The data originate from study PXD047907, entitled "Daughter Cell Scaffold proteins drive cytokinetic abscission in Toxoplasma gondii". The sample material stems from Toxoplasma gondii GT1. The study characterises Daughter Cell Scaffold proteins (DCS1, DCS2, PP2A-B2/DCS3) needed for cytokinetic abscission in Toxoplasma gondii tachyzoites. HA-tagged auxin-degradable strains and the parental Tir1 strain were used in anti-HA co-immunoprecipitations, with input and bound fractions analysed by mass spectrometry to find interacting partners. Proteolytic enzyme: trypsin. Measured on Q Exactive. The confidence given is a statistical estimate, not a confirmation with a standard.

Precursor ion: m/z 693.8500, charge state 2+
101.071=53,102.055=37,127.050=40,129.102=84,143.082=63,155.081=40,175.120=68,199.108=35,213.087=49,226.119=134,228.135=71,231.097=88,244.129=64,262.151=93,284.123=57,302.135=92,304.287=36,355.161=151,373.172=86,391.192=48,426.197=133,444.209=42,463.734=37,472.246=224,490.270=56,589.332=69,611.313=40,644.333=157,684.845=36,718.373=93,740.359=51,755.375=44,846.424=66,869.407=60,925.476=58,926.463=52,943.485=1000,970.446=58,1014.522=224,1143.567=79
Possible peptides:
  AATEAPQEVVESR	99%
Elemental formula: C57H95N17O23
Calculated monoisotopic mass: 1385.6787 Da
Error: +4.9 ppm
Source protein: Signal peptidase (TGGT1_214090, S7W5I3)
Observed mass: 1385.685 Da
Residues whose order the peaks leave open: none
Fragment ions: 943.485 y8+; 1014.522 y9+; 472.246 y8++; 355.161 b4-H2O+; 226.119 b3-H2O+; 426.197 b5-H2O+; 718.373 y6+; 262.151 y2+; 302.135 internal-ATE; 231.097 internal-TE; 373.172 b4+; 1143.567 y10+; 589.332 y5+; 175.120 y1+; 846.424 y7+; 244.129 b3+; 143.082 b2+; 925.476 y8-H2O+; 284.123 internal-ATE-H2O; 101.071 imm Q; 926.463 y8-NH3+; 213.087 internal-TE-H2O; 391.192 y3+; 444.209 b5+; 102.055 imm E; 463.734 y8-NH3++; 684.845 prec-H2O++